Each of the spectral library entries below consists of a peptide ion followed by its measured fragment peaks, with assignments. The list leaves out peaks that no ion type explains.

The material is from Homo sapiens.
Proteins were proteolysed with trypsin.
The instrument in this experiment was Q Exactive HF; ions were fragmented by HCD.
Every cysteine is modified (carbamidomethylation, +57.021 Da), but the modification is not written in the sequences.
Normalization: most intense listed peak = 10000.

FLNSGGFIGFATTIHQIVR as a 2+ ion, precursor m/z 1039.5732
175.119 : 2341 y1+
228.134 : 476 internal LN
233.165 : 1216 a2+
261.160 : 1110 b2+
375.203 : 779 b3+
387.271 : 585 y3+
462.238 : 454 b4+
515.332 : 963 y4+
559.252 : 905 b6-NH3+
576.281 : 718 b6+
652.391 : 2048 y5+
695.351 : 613 a7+
706.322 : 1271 b7-NH3+
723.347 : 443 b7+
765.481 : 714 y6+
819.408 : 613 b8-NH3+
866.529 : 1012 y7+
909.488 : 812 y17++
967.572 : 2068 y8+
1022.508 : 674 b10-H2O+
1185.676 : 1944 y10+
1225.686 : 526 y11-NH3+
1242.699 : 10000 y11+
1355.788 : 3638 y12+
1502.861 : 1037 y13+
1559.880 : 1151 y14+
1616.898 : 1183 y15+
1703.940 : 907 y16+
1817.952 : 561 y17+
Match probability: 0.90

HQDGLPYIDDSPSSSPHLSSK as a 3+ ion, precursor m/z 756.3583
266.125 : 1365 b2+
321.176 : 1536 y3+
324.658 : 1283 b6++
513.768 : 2500 y10++
523.260 : 1740 a5+
551.258 : 10000 b5+
604.258 : 2160 internal PYIDD
668.376 : 2733 y6+
811.374 : 8430 b7+
842.428 : 2119 y8+
924.455 : 1634 b8+
929.464 : 3143 y9+
1026.519 : 8096 y10+
1154.528 : 1372 b10+
1228.581 : 1772 y12+
1241.553 : 1639 b11+
1343.617 : 2413 y13+
Match probability: 0.98

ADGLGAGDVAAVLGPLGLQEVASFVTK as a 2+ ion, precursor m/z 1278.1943
211.144 : 717 internal PL
248.161 : 768 y2+
357.177 : 859 b4+
414.197 : 730 b5+
581.329 : 1114 y5+
652.367 : 1196 y6+
657.289 : 1189 b8+
738.343 : 2076 b9-H2O+
756.356 : 1225 b9+
809.375 : 1180 b10-H2O+
827.388 : 1914 b10+
880.427 : 1560 b11-H2O+
898.430 : 1899 b11+
997.478 : 1073 b12+
1008.532 : 1024 y9+
1110.574 : 887 b13+
1178.632 : 2182 y11+
1388.777 : 5342 y13+
1445.802 : 10000 y14+
1558.890 : 6733 y15+
1657.964 : 3417 y16+
1728.974 : 3414 y17+
1800.028 : 2362 y18+
Match probability: 0.99